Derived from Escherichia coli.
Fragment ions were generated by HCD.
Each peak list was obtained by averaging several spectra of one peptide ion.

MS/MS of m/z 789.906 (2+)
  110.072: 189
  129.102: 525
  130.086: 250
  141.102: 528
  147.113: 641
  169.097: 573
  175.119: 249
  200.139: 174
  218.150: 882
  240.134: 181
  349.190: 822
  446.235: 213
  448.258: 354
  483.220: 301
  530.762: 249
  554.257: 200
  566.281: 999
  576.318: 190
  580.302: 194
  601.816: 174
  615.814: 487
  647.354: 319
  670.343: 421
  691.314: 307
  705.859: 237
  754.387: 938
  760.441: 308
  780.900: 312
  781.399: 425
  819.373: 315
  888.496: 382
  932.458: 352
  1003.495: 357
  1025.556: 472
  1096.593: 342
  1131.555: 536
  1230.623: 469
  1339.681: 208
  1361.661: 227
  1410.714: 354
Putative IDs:
#1 APAGGEAHQLAQVMAK (confident)
Modifications: none
Backbone bonds with an ion: 13 of 15
Taxon: Escherichia coli
Order not shown by the fragments: G4-E6
Peak annotations: imm H 110.072, y1-H2O 129.102, y1-NH3 130.086, a2 141.102, y1 147.113, b2 169.097, y2-H2O 200.139, y2 218.150, b3 240.134, y3 349.190, y4 448.258, b6 483.220, b7 554.257, b12++ 566.281, y5 576.318, b13++ 615.814, y6 647.354, y13++ 670.343, b8 691.314, y14++ 705.859, y15++ 754.387, y7 760.441, precursor-H2O++ 780.900, precursor-NH3++ 781.399, b9 819.373, y8 888.496, b10 932.458, b11 1003.495, y9 1025.556, y10 1096.593, b12 1131.555, b13 1230.623, y13 1339.681, b14 1361.661, y14 1410.714